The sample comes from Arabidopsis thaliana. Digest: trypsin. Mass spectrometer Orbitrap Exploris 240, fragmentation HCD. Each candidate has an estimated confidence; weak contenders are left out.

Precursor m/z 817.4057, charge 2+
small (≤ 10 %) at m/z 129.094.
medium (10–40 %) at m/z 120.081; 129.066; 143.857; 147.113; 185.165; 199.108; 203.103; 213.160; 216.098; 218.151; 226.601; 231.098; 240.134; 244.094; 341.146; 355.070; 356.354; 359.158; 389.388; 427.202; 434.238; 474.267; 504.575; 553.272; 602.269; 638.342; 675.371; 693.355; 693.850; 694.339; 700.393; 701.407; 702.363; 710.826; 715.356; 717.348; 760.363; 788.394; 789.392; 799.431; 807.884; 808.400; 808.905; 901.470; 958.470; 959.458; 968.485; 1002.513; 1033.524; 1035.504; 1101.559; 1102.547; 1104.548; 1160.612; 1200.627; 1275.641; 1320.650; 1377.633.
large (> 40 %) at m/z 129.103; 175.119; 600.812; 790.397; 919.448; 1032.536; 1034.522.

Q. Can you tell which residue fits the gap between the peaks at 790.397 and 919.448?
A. The spacing of 129.051 matches glutamine (Q) with deamidation, whose residue mass is 129.043.

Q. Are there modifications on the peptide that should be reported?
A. Yes. Present: deamidation on Q7.

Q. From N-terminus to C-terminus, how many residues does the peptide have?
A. 14 amino acid residues.

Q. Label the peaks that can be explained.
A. 175.119 (y1 +R), 434.238 (y4 +STA), 675.371 (y6 +QI), 790.397 (y7 +D), 919.448 (y8 +Q(deam)), 1032.536 (y9 +L), 1160.612 (y10 +K), 1275.641 (y11 +D), 638.342 (y11(2+)), 702.363 (y12(2+) +Q), 231.098 (b2 +TE), 359.158 (b3 +Q), 602.269 (b5 +DK), 715.356 (b6 +L), 693.355 (y12-H2O(2+)), 693.850 (y12-NH3(2+)), 341.146 (b3-H2O), 203.103 (a2), 808.400 (parent-H2O(2+)), 808.905 (parent-NH3(2+))

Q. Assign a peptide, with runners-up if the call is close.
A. {"TEQDKLQ(deam)DQISTAR": "99%"}

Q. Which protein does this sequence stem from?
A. Magnesium-chelatase subunit ChlI-1, chloroplastic (CHLI1, P16127), residues 321 to 334 (other genes whose proteins hold it: 1).

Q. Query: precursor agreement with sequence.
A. The mass error is +0.8 ppm, as the calculated m/z is 817.4050.